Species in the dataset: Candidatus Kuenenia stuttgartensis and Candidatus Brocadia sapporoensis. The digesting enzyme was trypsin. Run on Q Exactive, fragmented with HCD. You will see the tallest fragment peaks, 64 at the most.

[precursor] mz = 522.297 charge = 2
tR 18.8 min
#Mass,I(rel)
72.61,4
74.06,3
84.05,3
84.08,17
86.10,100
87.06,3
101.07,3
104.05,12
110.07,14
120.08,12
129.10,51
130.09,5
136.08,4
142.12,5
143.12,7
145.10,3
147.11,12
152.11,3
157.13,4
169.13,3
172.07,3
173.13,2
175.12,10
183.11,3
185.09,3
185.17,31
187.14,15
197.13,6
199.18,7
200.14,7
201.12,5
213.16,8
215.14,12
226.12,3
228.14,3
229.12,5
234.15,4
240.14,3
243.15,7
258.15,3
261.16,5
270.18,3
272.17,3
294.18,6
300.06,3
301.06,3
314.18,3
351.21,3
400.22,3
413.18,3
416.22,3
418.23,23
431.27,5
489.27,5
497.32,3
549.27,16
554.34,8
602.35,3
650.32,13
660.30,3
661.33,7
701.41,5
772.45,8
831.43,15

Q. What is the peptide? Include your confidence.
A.
1. VIGIDDQKR - fairly high

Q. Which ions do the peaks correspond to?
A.
84.05	imm(Q-NH3)
84.08	imm(K-NH3)
86.10	imm(L/I)
101.07	imm(Q)
175.12	y1+
185.17	a2+
213.16	b2+
270.18	b3+
416.22	y7++
431.27	y3+
661.33	y5+
831.43	y7+
Probably co-isolated: GGGVAFGPKPR [z=2] - b3+ 172.07, y2+ 272.17, y4+ 497.32, y5+ 554.34, y6+ 701.41, y7+ 772.45